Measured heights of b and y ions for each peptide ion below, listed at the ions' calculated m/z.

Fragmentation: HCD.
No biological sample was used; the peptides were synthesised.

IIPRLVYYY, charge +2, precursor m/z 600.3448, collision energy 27
	182.081 [0.19] y1
	227.175 [0.15] b2
	345.145 [0.13] y2
	346.745 [0.01] b6^2
	428.276 [0.01] b7^2
	480.329 [0.01] b4
	487.261 [0.07] y7^2
	508.208 [0.02] y3
	593.413 [0.01] b5
	692.482 [0.10] b6
	855.545 [0.29] b7
	876.461 [0.01] y6
	973.514 [1.00] y7
	1018.608 [0.20] b8
	1086.598 [0.01] y8

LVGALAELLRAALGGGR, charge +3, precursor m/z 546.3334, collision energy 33
	175.119 [0.02] y1
	213.160 [0.06] b2
	270.181 [0.03] b3
	346.183 [0.02] y4
	492.309 [0.03] y10^2
	556.830 [0.03] y11^2
	592.349 [0.12] y12^2
	648.891 [0.10] y13^2
	684.410 [0.05] y14^2
	712.920 [1.00] y15^2
	762.454 [0.11] y16^2

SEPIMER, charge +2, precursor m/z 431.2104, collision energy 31
	175.119 [0.14] y1
	217.082 [0.22] b2
	304.162 [0.03] y2
	314.135 [0.01] b3
	323.173 [0.72] y5^2
	435.202 [0.51] y3
	548.286 [0.33] y4
	645.339 [1.00] y5

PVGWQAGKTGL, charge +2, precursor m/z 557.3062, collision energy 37
	132.102 [0.16] y1
	189.123 [0.23] y2
	197.128 [1.00] b2
	254.150 [0.99] b3
	290.171 [0.22] y3
	337.695 [0.01] y7^2
	418.266 [0.41] y4
	430.735 [0.02] y8^2
	440.229 [0.19] b4
	463.248 [0.03] b9^2
	475.287 [0.69] y5
	491.759 [0.02] b10^2
	546.325 [0.76] y6
	568.288 [0.17] b5
	639.325 [0.14] b6
	674.383 [0.22] y7
	696.346 [0.05] b7
	824.441 [0.04] b8
	860.462 [0.09] y8
	917.484 [0.48] y9
	982.510 [0.01] b10
	1016.552 [0.15] y10

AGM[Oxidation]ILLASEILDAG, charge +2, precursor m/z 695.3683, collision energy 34
	129.066 [0.03] b2
	147.076 [0.70] y2
	262.103 [0.21] y3
	276.101 [1.00] b3
	375.187 [0.14] y4
	389.185 [0.90] b4
	502.269 [0.99] b5
	615.353 [0.58] b6
	686.391 [0.47] b7
	773.423 [0.09] b8
	902.465 [0.29] b9
	1015.549 [0.17] b10

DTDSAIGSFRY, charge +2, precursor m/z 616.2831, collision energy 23
	182.081 [0.03] y1
	217.082 [0.12] b2
	332.109 [0.08] b3
	338.182 [0.04] y2
	371.698 [0.01] y6^2
	419.141 [0.10] b4
	450.732 [0.01] y8^2
	485.251 [0.07] y3
	490.178 [0.31] b5
	508.246 [0.01] y9^2
	525.746 [0.05] b10^2
	558.770 [0.01] y10^2
	572.283 [0.12] y4
	603.262 [0.23] b6
	629.304 [1.00] y5
	660.284 [0.04] b7
	742.388 [0.59] y6
	747.316 [0.02] b8
	813.425 [0.18] y7
	900.457 [0.14] y8
	1015.484 [0.19] y9
	1050.485 [0.03] b10

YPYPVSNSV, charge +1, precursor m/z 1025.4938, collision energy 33
	205.118 [0.11] y2
	261.123 [0.94] b2
	319.161 [0.04] y3
	424.187 [0.27] b3
	505.262 [0.03] y5
	521.239 [0.23] b4
	602.314 [1.00] y6
	620.308 [0.16] b5
	707.340 [0.03] b6
	765.378 [0.15] y7
	821.383 [0.04] b7
	862.430 [0.10] y8
	908.415 [0.03] b8

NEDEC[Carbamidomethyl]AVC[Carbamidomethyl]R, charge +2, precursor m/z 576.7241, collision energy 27
	175.119 [0.09] y1
	244.093 [0.40] b2
	333.147 [0.03] y5^2
	335.150 [0.32] y2
	359.120 [0.12] b3
	397.668 [0.02] y6^2
	434.218 [0.23] y3
	455.181 [0.01] y7^2
	488.162 [0.09] b4
	505.255 [0.28] y4
	519.703 [0.03] y8^2
	648.193 [0.02] b5
	665.286 [0.41] y5
	719.230 [0.02] b6
	794.328 [0.32] y6
	818.299 [0.02] b7
	909.355 [1.00] y7
	978.329 [0.01] b8
	1038.398 [0.04] y8

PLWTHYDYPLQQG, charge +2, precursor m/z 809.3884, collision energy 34
	204.098 [0.35] y2
	211.144 [0.47] b2
	332.156 [0.13] y3
	397.223 [0.14] b3
	457.214 [0.32] b7^2
	498.271 [0.13] b4
	538.745 [0.22] b8^2
	542.293 [0.20] y5
	587.272 [0.21] b9^2
	635.330 [0.30] b5
	798.393 [0.25] b6
	913.420 [0.75] b7
	1076.484 [1.00] b8
	1173.536 [0.05] b9
	1286.620 [0.22] b10
	1414.679 [0.09] b11

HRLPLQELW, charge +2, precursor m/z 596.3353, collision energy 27
	205.097 [0.24] y1
	294.167 [0.07] b2
	309.198 [0.01] b5^2
	318.181 [0.14] y2
	373.227 [0.13] b6^2
	407.251 [0.07] b3
	437.748 [1.00] b7^2
	447.224 [0.01] y3
	494.290 [0.64] b8^2
	504.304 [0.01] b4
	575.282 [0.01] y4
	617.388 [0.09] b5
	745.447 [0.15] b6
	785.419 [0.03] y6
	874.489 [0.42] b7
	898.503 [0.04] y7
	987.573 [0.28] b8
	1054.604 [0.03] y8

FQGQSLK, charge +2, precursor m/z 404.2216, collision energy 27
	147.113 [0.29] y1
	260.197 [0.07] y2
	276.134 [0.24] b2
	347.229 [0.09] y3
	532.309 [1.00] y5
	660.367 [0.26] y6

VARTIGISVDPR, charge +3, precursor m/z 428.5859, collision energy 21
	171.113 [0.02] b2
	175.119 [0.01] y1
	243.637 [0.04] y4^2
	271.176 [0.01] b5^2
	272.172 [1.00] y2
	287.153 [0.12] y5^2
	299.687 [0.03] b6^2
	327.214 [0.01] b3
	343.695 [0.02] y6^2
	356.229 [0.04] b7^2
	387.199 [0.17] y3
	399.745 [0.09] b8^2
	428.262 [0.04] b4
	449.279 [0.01] b9^2
	486.267 [0.11] y4
	506.793 [0.05] b10^2
	541.346 [0.09] b5
	557.322 [0.02] y10^2
	573.299 [0.52] y5
	592.841 [0.05] y11^2
	598.367 [0.55] b6
	686.383 [0.02] y6
	711.451 [0.38] b7
	743.405 [0.03] y7
	798.483 [0.10] b8